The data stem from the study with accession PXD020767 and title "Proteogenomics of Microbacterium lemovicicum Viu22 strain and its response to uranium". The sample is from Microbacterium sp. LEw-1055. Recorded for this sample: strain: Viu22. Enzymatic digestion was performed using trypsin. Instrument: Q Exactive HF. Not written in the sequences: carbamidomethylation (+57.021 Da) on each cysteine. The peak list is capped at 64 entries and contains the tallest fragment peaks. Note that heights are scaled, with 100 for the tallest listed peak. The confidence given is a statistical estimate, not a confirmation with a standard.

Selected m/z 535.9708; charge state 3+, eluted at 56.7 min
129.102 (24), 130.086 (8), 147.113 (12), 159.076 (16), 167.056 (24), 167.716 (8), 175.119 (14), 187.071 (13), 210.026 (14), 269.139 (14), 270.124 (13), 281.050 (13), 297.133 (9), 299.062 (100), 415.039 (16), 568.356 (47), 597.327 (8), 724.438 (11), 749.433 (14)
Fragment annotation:
175.12 y1 +R
568.36 y5
724.44 y7 +GV
187.07 b2 +DA
159.08 a2
597.33 PEGSIL internal
Assignment: DAPEGSILVGVPAKPR 0.90
Mods: none | Formula: C71H120N20O22 | Matched intensity: 29% | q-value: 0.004 | Precursor neutral mass: 1604.891 Da | Order taken from the database: D1-A2, P3-V9, G10-V11, P12-P15